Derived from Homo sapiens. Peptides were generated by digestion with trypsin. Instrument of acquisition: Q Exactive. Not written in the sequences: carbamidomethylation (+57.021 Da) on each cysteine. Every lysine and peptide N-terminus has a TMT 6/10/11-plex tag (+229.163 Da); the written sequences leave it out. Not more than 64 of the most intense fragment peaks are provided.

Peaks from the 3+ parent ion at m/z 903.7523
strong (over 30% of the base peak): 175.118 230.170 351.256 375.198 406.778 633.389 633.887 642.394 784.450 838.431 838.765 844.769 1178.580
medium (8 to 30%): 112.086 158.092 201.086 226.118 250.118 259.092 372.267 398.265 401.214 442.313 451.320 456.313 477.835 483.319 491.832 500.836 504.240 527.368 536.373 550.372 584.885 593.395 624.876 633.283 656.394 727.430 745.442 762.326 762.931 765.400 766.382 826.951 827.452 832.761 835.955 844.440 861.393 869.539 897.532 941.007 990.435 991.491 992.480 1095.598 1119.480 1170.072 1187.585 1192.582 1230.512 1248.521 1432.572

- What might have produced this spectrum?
  KRS(+79.97)VAVS(+79.97)DEEEVEEEAER (almost certain, 99%)

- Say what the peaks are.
  y1 175.118, y3 375.198, y4 504.240, y5 633.283, y6 762.326, y7 861.393, y8 990.435, y9 1119.480, y10 1248.521, b2(2+) 372.267, y1-17 158.092, y10-18 1230.512, y12-98 1432.572, b3-98(2+) 406.778, b4-98(2+) 456.313, b5-98(2+) 491.832, Imm-R-17 112.086, intact tag 230.170

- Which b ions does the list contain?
  b2.